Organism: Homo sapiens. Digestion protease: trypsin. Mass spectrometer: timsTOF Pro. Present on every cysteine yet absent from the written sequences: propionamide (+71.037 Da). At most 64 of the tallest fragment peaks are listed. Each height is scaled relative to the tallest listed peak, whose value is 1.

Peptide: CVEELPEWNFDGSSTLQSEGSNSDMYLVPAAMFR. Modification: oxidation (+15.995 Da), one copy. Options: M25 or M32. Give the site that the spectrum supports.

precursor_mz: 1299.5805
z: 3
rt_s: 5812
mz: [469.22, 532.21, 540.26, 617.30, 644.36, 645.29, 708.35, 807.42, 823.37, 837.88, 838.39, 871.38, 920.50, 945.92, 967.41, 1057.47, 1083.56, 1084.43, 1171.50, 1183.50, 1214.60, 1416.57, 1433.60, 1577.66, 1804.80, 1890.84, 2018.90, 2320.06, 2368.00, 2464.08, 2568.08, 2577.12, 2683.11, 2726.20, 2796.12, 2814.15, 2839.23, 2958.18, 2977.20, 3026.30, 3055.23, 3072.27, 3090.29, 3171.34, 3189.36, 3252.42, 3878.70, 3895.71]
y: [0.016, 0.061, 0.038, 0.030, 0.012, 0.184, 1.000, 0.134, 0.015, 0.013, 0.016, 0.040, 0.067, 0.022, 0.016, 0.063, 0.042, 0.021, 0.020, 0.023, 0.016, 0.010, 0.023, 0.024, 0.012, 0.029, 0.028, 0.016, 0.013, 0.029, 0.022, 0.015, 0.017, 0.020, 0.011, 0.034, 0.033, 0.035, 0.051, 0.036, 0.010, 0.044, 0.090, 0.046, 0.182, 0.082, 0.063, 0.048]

Site = M32; peptide = CVEELPEWNFDGSSTLQSEGSNSDMYLVPAAM(ox)FR. Looking at y6 at 708.35, y7 at 807.42 and b28 at 3189.36, the match is with M32, not with M25.

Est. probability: 99%
Identified fragments: 469.22 [y3 +M(ox)FR]; 540.26 [y4 +A]; 708.35 [y6 +PA]; 807.42 [y7 +V]; 920.50 [y8 +L]; 1083.56 [y9 +Y]; 1214.60 [y10 +M]; 837.88 [y15++]; 1890.84 [y17 +SE]; 945.92 [y17++]; 2018.90 [y18 +Q]; 2320.06 [y21 +STL]; 2726.20 [y25]; 3026.30 [y27 +WN]; 3252.42 [y29 +PE]; 532.21 [b4]; 645.29 [b5 +L]; 871.38 [b7 +PE]; 1057.47 [b8 +W]; 1171.50 [b9 +N]; 1433.60 [b11 +FD]; 1577.66 [b13 +GS]; 2568.08 [b23]; 2683.11 [b24 +D]; 2814.15 [b25 +M]; 2977.20 [b26 +Y]; 3090.29 [b27 +L]; 3189.36 [b28 +V]; 1416.57 [b11-NH3]; 2796.12 [b25-H2O]; 3072.27 [b27-H2O]; 3171.34 [b28-H2O]; 617.30 [a5]; 838.39 [y15++ M+1]